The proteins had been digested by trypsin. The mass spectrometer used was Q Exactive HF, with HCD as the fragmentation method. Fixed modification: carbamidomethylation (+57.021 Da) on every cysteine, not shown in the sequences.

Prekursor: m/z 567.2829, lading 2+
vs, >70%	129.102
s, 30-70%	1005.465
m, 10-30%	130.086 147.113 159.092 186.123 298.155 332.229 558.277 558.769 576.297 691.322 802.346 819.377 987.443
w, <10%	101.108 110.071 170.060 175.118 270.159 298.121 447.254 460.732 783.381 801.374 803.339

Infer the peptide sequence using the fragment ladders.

The 2+ precursor ion, m/z 567.2829, has neutral mass 1132.551 Da.

y series, read from the C-terminus, beginning at water plus a proton (19.018):
y1 147.113: +128.095 = K
y3 332.229: +185.116 = a gap that could be G + K
y4 447.254: +115.025 = D
y5 576.297: +129.043 = E
y6 691.322: +115.025 = D
y7 819.377: +128.055 = Q
y8 1005.465: +186.088 = W
Delta (MH+ - last y): 128.09 = K

From a start of one proton (1.007), the b ions read from the N-terminal end:
b? 558.277: +557.270 = a gap, left open
b? 802.346: +244.069 = a gap that could be D + E, or M(+15.99) + P
b? 987.443: +185.097 = a gap that could be A + N, or G + K, or G + Q
Beyond the last b ion, up to the whole peptide (MH+, less water): 128.10 = K

Combined: KWQDED[185.097 Da]K. These steps give only the mass of each gap.

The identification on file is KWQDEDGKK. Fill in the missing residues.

- GK: calculated 185.116, observed 185.097
The whole peptide comes to 1132.551 Da, against 1132.551 measured.

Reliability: 0.99
Assignments:
ion	m/z
a1	101.108
y1-H2O	129.102
y1-NH3	130.086
y1	147.113
immonium W	159.092
internal-GK	186.123
b2-NH3	298.155
y3	332.229
y4	447.254
b4	558.277
prec-NH3 2+	558.769
y5	576.297
y6	691.322
y7-H2O	801.374
b6	802.346
y7	819.377
b8	987.443
y8	1005.465